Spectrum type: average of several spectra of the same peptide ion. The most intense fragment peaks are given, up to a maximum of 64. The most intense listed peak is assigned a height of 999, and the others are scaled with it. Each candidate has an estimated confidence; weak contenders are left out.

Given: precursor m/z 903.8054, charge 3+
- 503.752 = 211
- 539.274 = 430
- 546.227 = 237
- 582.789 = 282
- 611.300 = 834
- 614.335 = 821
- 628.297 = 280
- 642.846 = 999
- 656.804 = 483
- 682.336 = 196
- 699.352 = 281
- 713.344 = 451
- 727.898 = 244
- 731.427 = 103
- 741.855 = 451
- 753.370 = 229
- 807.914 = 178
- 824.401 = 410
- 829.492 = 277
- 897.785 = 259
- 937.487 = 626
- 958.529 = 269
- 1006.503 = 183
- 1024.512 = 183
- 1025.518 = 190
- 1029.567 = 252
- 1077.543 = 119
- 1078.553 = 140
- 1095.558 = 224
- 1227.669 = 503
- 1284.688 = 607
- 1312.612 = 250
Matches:
* VPAGEVEAALSAC[+57.0215]GIGPTAEVEELVLK [confident]
Molecular formula: C118H197N29O41S | Order not shown by the fragments: V1-E7, P17-T18, V21-K27
Explained peaks: 614.335 [y11 2+] | 642.846 [y12 2+] | 682.336 [b7] | 727.898 [y14 2+] | 753.370 [b8] | 807.914 [y15 2+] | 824.401 [b9] | 829.492 [y7] | 897.785 [parent-H2O 3+] | 937.487 [b10] | 958.529 [y8] | 1006.503 [b11-H2O] | 1024.512 [b11] | 1025.518 [b11 isotope] | 1029.567 [y9] | 1077.543 [b12-H2O] | 1078.553 [b12-H2O isotope] | 1095.558 [b12] | 1227.669 [y11] | 1284.688 [y12] | 1312.612 [b14]

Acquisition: The specimen is from Zea mays. These are CID spectra.